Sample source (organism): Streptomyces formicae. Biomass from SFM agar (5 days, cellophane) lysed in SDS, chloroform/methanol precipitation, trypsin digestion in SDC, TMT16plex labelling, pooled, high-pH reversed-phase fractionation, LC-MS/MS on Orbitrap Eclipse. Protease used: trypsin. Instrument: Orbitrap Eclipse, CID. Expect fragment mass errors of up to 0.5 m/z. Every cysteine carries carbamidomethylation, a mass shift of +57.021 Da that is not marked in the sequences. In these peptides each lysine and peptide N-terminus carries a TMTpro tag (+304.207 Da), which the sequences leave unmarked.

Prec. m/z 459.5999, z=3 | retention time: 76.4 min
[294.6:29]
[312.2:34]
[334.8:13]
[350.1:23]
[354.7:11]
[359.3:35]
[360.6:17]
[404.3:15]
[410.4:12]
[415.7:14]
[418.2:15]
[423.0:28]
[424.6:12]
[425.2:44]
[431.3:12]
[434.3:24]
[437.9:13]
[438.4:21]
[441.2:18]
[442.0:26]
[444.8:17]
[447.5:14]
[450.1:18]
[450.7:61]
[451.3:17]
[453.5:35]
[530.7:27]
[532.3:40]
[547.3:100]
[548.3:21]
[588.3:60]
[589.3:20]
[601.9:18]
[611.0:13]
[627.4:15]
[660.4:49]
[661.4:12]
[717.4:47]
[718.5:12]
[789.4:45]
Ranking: {"ELLEYLHR": 0.99}
Modifications: only the fixed ones; Elemental formula: C57[13C]7H102N14[15N]2O17; Mass error: -0.4 ppm; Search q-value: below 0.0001; Taxon: Streptomyces formicae; Residues whose order the peaks leave open: none
Fragment matches: 294.6 (y4^2), 312.2 (y2), 359.3 (y5^2), 415.7 (y6^2), 425.2 (y3), 434.3 (b1), 453.5 (p-H2O^3), 547.3 (b2), 548.3 (b2 M+1), 588.3 (y4), 589.3 (y4 M+1), 601.9 (b7^2), 660.4 (b3), 661.4 (b3 M+1), 717.4 (y5), 718.5 (y5 M+1), 789.4 (b4)